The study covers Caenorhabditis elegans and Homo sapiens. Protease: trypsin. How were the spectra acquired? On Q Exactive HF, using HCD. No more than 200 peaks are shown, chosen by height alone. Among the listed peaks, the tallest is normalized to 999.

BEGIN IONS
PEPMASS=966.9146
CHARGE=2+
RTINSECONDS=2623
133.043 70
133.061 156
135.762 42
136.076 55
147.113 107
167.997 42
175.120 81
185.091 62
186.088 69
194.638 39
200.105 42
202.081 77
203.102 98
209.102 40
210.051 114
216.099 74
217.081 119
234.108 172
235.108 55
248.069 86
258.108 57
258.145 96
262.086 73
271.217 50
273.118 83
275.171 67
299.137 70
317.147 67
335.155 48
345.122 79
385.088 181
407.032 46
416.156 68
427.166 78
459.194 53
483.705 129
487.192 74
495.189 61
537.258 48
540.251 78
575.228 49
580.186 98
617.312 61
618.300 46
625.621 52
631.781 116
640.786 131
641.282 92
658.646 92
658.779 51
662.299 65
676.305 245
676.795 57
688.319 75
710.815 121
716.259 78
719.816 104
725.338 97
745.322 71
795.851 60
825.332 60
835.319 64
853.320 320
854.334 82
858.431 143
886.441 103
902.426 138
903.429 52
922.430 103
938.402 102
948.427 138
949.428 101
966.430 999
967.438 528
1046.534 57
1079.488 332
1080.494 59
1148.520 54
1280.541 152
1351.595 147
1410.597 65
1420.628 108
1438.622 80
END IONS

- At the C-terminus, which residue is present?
  Asparagine (N)

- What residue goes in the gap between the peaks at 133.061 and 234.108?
  The two peaks differ by 101.047; this matches threonine (T), residue mass 101.048.

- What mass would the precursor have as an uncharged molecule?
  It comes to 1931.815 Da, via (m/z − 1.00728) × 2.

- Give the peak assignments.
  133.061 -> y1 +N | 234.108 -> y2 +T | 335.155 -> y3 +T | 495.189 -> y4 +C[+57.0215] | 854.334 -> y8 | 416.156 -> b3 +YDH | 487.192 -> b4 +A | 716.259 -> b6 +ND | 853.320 -> b7 +H | 483.705 -> b8++ +I | 1079.488 -> b9 +I | 540.251 -> b9++ | 1280.541 -> b11 +SN | 640.786 -> b11++ | 1351.595 -> b12 +A | 676.305 -> b12++ | 1438.622 -> b13 +S | 719.816 -> b13++ | 216.099 -> y2-H2O | 217.081 -> y2-NH3 | 317.147 -> y3-H2O | 835.319 -> b7-H2O | 1148.520 -> b10-H2O | 631.781 -> b11-H2O++ | 1420.628 -> b13-H2O | 710.815 -> b13-H2O++ | 459.194 -> a4 | 185.091 -> internal TT-H2O | 186.088 -> internal AN | 202.081 -> internal SN | 203.102 -> internal TT | 209.102 -> internal HA | 248.069 -> internal SC[+57.0215] | 262.086 -> internal C[+57.0215]T | 273.118 -> internal SNA | 133.043 -> immonium C(cam) | 136.076 -> immonium Y | 641.282 -> b11++ 13C | 1080.494 -> b9 13C

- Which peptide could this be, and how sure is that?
  YDHANDHIISNASC[+57.0215]TTN (confident, 99%)

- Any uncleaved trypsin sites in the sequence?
  Zero.

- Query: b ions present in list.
  b3, b4, b6, b7, b8, b9, b11, b12 and b13.

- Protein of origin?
  Glyceraldehyde-3-phosphate dehydrogenase 2 (gpd-2, P17329, Caenorhabditis elegans), residues 145 to 161 (other genes whose proteins hold it: 1).